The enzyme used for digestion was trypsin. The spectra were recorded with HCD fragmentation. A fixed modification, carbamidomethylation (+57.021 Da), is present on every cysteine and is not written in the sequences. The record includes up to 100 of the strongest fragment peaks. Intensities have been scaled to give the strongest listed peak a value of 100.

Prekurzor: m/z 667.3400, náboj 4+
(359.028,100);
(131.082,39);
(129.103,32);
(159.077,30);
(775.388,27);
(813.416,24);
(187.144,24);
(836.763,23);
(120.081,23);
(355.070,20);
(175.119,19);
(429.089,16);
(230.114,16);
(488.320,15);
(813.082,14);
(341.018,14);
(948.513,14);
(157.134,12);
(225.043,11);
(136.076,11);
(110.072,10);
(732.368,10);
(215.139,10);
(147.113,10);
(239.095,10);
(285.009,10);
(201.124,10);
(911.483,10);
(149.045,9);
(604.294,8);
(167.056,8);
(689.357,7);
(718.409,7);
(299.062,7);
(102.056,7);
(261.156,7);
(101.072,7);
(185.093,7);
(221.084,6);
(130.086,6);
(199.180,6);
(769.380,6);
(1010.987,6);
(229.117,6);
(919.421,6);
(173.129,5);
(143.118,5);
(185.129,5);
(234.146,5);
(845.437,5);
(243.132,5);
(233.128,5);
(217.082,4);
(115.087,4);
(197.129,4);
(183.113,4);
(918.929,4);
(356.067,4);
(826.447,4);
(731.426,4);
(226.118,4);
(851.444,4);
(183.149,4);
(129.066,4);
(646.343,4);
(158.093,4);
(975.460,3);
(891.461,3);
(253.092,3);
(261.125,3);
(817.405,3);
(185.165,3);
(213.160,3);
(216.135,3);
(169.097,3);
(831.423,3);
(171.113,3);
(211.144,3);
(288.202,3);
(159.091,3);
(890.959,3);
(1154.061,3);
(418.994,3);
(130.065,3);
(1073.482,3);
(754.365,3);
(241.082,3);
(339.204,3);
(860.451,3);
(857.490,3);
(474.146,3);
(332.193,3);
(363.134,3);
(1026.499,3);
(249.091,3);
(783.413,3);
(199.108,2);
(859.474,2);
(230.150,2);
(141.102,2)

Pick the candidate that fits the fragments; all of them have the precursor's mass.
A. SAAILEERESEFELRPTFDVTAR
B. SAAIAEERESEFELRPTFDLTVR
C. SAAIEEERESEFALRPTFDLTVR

Result: C, SAAIEEERESEFALRPTFDLTVR. Looking at matched b and y ions, we get 8 for A, 10 for B and 16 for C.

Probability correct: 99%
What each peak is:
175.12	y1 +R
488.32	y4 +LTV
948.51	y8
718.41	y12²⁺
826.45	y14²⁺ +SE
890.96	y15²⁺ +E
646.34	y16³⁺ +R
689.36	y17³⁺ +E
732.37	y18³⁺ +E
775.39	y19³⁺ +E
813.08	y20³⁺ +I
836.76	y21³⁺ +A
860.45	y22³⁺ +A
159.08	b2 +SA
230.11	b3 +A
831.42	b22³⁺
158.09	y1-NH3
1154.06	y19-NH3²⁺
131.08	a2
102.06	immonium E
120.08	immonium F
813.42	y20³⁺ M+1
891.46	y15²⁺ M+1